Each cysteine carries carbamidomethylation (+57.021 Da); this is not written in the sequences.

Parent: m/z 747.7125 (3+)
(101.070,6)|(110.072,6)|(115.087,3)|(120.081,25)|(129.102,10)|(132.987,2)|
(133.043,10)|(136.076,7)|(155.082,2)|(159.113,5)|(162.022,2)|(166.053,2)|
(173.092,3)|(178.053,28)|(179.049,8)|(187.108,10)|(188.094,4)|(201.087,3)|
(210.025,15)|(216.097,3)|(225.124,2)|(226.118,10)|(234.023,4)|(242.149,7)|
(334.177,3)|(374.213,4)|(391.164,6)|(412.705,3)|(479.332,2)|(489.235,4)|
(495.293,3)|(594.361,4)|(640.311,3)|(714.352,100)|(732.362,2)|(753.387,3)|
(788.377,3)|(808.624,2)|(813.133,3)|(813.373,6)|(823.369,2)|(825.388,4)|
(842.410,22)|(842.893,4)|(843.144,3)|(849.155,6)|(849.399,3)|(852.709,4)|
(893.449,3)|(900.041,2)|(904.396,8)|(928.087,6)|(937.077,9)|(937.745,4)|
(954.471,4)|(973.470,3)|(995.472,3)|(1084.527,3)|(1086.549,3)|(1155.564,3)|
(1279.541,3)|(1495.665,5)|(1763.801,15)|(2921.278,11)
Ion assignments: 374.213 [y4]; 489.235 [y5 +D]; 714.352 [y7 +PQ]; 842.410 [y8 +Q]; 1084.527 [y10 +EL]; 1155.564 [y11 +A]; 954.471 [y18 2+]; 187.108 [b2 +SV]; 334.177 [b3 +F]; 788.377 [b7]; 973.470 [b9 +GQ]; 1086.549 [b10 +L]; 825.388 [y8-NH3]; 412.705 [y8-H2O 2+]; 159.113 [a2]; 173.092 [internal-AE-CO]; 201.087 [internal-AE]; 226.118 [internal-PQ]; 242.149 [internal-QL]; 101.070 [imm. Q]; 120.081 [imm. F]
Possible sequences: {"SVFPQQTGQLAELQPQDRAGA": "strong, 90%"}
Modifications: none | Calculated mass: 2240.1186 Da | Share of listed intensity explained: 49% | Backbone bonds with an ion: 10 of 20 | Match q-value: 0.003 | Organism: Homo sapiens

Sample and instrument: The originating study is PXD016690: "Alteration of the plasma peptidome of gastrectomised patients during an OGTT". Sample organism: Homo sapiens. Recorded for this sample: material: blood plasma; extract: acetonitrile precipitation and HLB solid-phase extraction (peptides). These are peptides measured without any protease digest. Instrument = Q Exactive.